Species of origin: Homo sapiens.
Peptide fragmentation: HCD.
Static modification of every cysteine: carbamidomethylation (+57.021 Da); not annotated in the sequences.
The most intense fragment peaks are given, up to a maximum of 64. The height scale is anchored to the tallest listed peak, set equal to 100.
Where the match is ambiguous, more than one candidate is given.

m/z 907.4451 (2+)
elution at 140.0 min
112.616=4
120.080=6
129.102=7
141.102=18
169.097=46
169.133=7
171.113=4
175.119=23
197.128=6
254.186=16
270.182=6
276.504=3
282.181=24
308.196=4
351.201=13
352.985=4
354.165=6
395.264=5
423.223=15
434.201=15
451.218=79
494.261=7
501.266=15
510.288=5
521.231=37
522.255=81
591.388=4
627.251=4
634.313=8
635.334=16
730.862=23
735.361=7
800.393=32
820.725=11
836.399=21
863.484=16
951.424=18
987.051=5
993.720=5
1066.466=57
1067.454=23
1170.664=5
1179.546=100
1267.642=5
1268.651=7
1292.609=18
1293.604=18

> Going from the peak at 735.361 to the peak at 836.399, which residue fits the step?
The gap equals 101.038 and corresponds to threonine (T), which has a residue mass of 101.048.

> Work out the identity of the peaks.
mz,ion
1179.546,y11
522.255,b5
451.218,b4
1066.466,y10
169.097,PA internal
521.231,y5
282.181,LPA internal
175.119,y1
730.862,y14^2
836.399,y8
141.102,PA-CO internal
951.424,y9
635.334,b6
434.201,y4
423.223,a4
634.313,y6
735.361,y7
494.261,a5
354.165,b3
395.264,LPAI internal
510.288,PAILD internal

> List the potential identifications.
[-17.0265]-QELPAILDDTTLSGSDR - 0.99

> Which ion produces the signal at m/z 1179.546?
mz=1179.546; ion=y11; description=the last 11 residues (LDDTTLSGSDR), charge 1+

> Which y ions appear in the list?
y1, y4, y5, y6, y7, y8, y9, y10, y11 and y14.

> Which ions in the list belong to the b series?
b3, b4, b5 and b6.